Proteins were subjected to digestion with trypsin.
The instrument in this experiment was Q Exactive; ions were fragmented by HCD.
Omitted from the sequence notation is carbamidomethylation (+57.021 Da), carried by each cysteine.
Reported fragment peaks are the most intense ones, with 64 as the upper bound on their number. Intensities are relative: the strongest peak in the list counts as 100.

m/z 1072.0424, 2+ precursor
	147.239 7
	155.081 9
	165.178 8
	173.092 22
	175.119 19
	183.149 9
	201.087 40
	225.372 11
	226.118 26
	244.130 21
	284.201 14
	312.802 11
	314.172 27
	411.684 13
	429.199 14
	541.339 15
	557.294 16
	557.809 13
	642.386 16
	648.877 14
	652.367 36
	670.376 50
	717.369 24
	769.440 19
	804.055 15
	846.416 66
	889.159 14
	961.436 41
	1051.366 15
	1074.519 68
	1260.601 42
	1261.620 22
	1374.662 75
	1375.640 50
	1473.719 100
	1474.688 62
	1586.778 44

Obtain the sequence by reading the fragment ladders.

With a charge of 2+, the precursor at m/z 1072.0424 amounts to 2142.070 Da as a neutral molecule.

Take water plus a proton (19.018) as the start and read the y series from the C-terminus:
y1 175.119: +156.101 = R
y? 717.369: +542.250 = a gap of unknown composition
y? 846.416: +129.047 = E
y? 961.436: +115.020 = D
y? 1074.519: +113.083 = L/I
y? 1260.601: +186.082 = W
y? 1473.719: +213.118 = possibly G + R, or N + V (order not shown)
Subtracting the last y ion from MH+: 669.36 = a gap of unknown composition

We read the b series from the N-terminus, starting from a proton (1.007):
b2 201.087: +200.080 = possibly A + E (order not shown)
b3 314.172: +113.085 = L/I
b4 429.199: +115.027 = D
b5 557.294: +128.095 = K
b6 670.376: +113.082 = L/I
b7 769.440: +99.064 = V

Across the two ladders, b 769.440 to the complement of y 1260.601: 114.04 = N

So far the sequence reads [200.080]LDKLVNWLDE[542.250]R, with masses in place of the unread parts. Leu and Ile weigh the same, so both are written L.

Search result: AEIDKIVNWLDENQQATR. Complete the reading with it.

200.080: AE, 200.080 by calculation
542.250: NQQAT, 542.245 by calculation
Whole peptide: calculated 2142.071 Da, measured 2142.070.

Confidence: 99%
Annotated peaks:
mz,ion
173.092,a(2)
175.119,y(1)
201.087,b(2)
244.130,internal DK
314.172,b(3)
429.199,b(4)
557.294,b(5)
642.386,a(6)
652.367,b(6)-H2O
670.376,b(6)
717.369,y(6)
769.440,b(7)
846.416,y(7)
961.436,y(8)
1074.519,y(9)
1260.601,y(10)
1473.719,y(12)